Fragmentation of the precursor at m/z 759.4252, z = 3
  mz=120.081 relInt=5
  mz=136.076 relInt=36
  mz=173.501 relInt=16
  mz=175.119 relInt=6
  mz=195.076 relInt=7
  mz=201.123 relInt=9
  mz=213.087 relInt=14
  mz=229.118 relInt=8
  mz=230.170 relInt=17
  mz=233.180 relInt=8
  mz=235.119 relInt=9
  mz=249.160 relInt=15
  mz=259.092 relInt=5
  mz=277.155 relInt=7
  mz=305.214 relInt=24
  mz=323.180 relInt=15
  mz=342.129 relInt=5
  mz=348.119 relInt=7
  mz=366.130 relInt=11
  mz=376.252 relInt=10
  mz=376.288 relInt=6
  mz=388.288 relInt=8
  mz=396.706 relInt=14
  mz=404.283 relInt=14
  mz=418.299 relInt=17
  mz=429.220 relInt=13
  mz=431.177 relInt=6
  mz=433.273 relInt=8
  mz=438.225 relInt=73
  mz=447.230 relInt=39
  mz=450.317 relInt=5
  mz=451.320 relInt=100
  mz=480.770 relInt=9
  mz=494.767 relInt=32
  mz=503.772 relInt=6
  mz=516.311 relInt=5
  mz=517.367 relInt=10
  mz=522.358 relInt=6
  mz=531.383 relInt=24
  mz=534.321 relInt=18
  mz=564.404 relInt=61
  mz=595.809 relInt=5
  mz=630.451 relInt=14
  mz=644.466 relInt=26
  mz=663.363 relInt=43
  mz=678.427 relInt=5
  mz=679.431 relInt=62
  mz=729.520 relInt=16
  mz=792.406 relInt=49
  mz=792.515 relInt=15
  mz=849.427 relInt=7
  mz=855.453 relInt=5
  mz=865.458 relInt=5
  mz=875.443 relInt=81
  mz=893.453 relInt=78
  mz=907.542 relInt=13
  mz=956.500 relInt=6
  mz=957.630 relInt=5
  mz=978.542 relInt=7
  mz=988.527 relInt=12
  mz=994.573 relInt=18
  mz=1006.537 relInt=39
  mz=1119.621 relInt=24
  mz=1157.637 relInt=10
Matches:
1. (tmtpro)-AGTEETILYSDIDLK(tmtpro): 0.99
Modifications: a TMTpro tag on the N-terminus and a TMTpro tag on K15
Precursor error: +4.1 ppm
Bond coverage: 14 of 14
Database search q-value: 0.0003
Order taken from the database: none
Ions assigned: 451.32: y1; 875.44: b6-H2O; 893.45: b6; 679.43: y3; 564.40: y2; 792.41: b5; 663.36: b4; 1006.54: b7; 136.08: Imm-Y; 305.21: cleaved tag; 1119.62: b8; 534.32: b3; 994.57: y6; 792.52: y4; 249.16: internal-LY-CO; 907.54: y5; 988.53: b7-H2O; 366.13: internal-YSD; 1157.64: y7; 376.25: b1; 201.12: internal-DI-CO; 229.12: internal-DI; 433.27: b2; 277.16: internal-LY; 348.12: internal-YSD-H2O; 978.54: a7; 431.18: internal-SDID; 865.46: a6; 516.31: b3-H2O; 259.09: internal-EE

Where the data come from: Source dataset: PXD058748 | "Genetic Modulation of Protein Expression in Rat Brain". Sample: Rattus norvegicus. Sample conditions: material: whole brain. Digestion enzyme: trypsin. MS2 spectra: HCD, acquired on Orbitrap Fusion.